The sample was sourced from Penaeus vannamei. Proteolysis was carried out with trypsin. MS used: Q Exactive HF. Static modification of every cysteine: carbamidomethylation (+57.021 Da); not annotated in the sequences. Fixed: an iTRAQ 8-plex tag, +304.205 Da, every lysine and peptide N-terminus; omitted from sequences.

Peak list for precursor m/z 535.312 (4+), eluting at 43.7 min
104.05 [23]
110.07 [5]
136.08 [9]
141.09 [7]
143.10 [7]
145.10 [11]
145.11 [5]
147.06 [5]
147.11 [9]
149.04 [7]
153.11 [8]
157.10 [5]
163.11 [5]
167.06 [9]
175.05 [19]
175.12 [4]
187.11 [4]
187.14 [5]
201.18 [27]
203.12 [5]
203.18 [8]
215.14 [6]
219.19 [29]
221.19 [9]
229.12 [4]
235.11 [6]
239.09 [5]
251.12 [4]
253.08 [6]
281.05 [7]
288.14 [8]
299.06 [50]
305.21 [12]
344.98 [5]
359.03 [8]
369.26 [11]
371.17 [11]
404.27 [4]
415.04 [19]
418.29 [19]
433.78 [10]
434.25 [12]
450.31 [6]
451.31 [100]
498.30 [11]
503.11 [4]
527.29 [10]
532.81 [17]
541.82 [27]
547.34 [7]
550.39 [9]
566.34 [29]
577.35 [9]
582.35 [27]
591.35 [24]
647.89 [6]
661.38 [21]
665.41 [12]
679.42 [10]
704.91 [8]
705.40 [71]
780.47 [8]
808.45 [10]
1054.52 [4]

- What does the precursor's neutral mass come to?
  Result 2137.219 Da; calc: (m/z − 1.00728) × 4.

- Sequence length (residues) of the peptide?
  10 residues.

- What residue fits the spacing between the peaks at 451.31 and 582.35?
  Between the peaks lies a gap of 131.04, matching methionine (M), for which the residue mass is 131.04.

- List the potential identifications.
  KEESVLDFMK, firm

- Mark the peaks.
  104.05 -> imm. M; 305.21 -> intact tag; 369.26 -> b1²⁺; 433.78 -> b2²⁺; 451.31 -> y1; 498.30 -> b3²⁺; 532.81 -> b4-H2O²⁺; 541.82 -> b4²⁺; 582.35 -> y2; 591.35 -> b5²⁺; 647.89 -> b6²⁺; 705.40 -> b7²⁺

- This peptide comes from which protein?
  Argonaute 2 (E0A232), residues 237 to 246.

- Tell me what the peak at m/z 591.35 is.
  m/z 591.35: b5²⁺, the first 5 residues (KEESV), charge 2+.